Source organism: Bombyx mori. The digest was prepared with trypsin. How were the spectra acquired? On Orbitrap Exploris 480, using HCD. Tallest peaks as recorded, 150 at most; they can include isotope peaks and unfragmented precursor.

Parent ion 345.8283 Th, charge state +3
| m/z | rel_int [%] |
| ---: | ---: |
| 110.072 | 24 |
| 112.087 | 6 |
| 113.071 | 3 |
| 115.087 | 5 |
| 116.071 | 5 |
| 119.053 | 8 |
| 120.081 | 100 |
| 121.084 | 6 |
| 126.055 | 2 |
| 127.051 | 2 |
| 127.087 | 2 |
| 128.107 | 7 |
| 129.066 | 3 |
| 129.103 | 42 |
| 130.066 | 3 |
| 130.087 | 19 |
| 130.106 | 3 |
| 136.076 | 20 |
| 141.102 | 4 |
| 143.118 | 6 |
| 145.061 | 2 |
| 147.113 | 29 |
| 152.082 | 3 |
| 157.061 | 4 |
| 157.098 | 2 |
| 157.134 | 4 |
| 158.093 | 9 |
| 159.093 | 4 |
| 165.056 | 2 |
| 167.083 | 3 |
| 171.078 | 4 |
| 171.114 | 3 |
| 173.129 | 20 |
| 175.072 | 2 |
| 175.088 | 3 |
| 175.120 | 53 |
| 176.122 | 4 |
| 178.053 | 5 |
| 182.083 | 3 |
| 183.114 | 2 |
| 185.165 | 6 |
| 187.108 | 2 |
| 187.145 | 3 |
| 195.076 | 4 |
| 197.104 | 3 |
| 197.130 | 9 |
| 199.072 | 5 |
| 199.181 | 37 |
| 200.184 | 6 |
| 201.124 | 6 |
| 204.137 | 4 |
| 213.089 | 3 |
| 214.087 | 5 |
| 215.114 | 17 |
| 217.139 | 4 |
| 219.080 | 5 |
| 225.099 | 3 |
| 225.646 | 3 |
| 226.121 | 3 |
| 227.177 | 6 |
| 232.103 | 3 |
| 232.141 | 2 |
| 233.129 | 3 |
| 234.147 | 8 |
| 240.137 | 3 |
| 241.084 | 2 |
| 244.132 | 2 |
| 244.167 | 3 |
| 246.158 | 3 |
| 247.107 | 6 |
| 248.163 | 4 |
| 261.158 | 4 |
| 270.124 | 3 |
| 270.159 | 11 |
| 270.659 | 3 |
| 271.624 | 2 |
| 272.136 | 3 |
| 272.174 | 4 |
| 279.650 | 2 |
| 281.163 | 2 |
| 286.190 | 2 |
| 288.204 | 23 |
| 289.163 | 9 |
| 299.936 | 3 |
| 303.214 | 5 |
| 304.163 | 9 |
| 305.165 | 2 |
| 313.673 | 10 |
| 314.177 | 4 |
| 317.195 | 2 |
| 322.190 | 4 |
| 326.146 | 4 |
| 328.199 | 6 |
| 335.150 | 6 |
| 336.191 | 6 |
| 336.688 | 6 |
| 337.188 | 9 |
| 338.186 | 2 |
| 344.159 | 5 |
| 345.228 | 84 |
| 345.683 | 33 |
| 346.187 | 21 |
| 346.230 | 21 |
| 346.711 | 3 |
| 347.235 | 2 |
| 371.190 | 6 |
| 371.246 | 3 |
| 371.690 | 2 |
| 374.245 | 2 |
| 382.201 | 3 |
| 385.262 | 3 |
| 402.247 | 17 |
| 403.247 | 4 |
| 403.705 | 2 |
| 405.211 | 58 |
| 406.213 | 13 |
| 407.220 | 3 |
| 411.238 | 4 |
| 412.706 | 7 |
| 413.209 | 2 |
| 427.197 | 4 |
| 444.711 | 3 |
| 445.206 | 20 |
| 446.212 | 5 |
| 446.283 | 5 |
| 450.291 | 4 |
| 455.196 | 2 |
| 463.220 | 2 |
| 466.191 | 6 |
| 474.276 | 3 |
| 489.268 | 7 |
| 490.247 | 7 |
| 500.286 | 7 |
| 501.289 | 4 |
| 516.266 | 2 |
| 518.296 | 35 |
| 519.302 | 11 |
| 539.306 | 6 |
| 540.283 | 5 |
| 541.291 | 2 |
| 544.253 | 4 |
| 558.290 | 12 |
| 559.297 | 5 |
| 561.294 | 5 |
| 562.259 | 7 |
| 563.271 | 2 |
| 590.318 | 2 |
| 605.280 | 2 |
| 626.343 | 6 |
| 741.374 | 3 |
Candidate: FM(ox)DSHLNR
Estimated confidence: 99%
Modified residues: oxidation on M2
Monoisotopic mass: 1034.4604 Da
Mass error: +2.6 ppm
Matched intensity: 24%
Bonds covered: 7 of 7
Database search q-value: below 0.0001
Peak assignments:
* 175.120 = y1
* 289.163 = y2
* 402.247 = y3
* 539.306 = y4
* 270.159 = y4++
* 626.343 = y5
* 313.673 = y5++
* 741.374 = y6
* 371.190 = y6++
* 444.711 = y7++
* 158.093 = y1-NH3
* 272.136 = y2-NH3
* 412.706 = y7-CH4SO++
* 338.186 = internal-SHL
* 110.072 = imm(H)
* 112.087 = imm(R-NH3)
* 120.081 = imm(F)
* 121.084 = imm(F) M+1
* 176.122 = y1 M+1
* 270.659 = y4++ M+1
* 314.177 = y5++ M+1
* 371.690 = y6++ M+1
* 403.247 = y3 M+1
* 413.209 = y7-CH4SO++ M+1